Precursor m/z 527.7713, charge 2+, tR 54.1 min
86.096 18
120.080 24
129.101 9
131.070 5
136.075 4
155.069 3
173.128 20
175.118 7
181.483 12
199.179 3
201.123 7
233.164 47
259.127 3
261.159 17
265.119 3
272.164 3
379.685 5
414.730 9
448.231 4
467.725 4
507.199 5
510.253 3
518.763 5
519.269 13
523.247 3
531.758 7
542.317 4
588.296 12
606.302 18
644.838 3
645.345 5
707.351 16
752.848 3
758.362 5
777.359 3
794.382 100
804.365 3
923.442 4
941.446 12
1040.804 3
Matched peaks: y7 at 794.382, a2 at 233.164, F immonium at 120.080, y5 at 606.302, L/I immonium at 86.096, b2 at 261.159, y6 at 707.351, y4 at 519.269, y5-H2O at 588.296, y8 at 941.446, y1 at 175.118, precursor-H2O(2+) at 518.763, y8-H2O at 923.442, y3 at 448.231, y7-NH3 at 777.359
Top candidate: LFSTSAIC(+57.02)R
Confidence in the match: 0.99
Elemental formula: C45H75N13O14S; Calculated mass: 1053.5277 Da; Error: +0.3 ppm; Matched intensity: 69%; Bond coverage: 7 of 8; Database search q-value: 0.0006; Protein match: Methionine--tRNA ligase, cytoplasmic (MARS1, P56192); Residues: 59-67; Neutral mass: 1053.528 Da; Peptide ends: one end was not made by the enzyme; Residues the ladder does not order: I7-C8

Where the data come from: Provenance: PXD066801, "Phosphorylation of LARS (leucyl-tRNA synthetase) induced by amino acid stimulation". Species sampled: Homo sapiens. Recorded for this sample: strain: HEK293T; material: cells; genotype: overexpression of FLAG-tagged LARS; extract: anti-FLAG affinity purification, in-gel digest of LARS band. The peptides come from proteins digested with trypsin. Which instrument? Orbitrap Eclipse.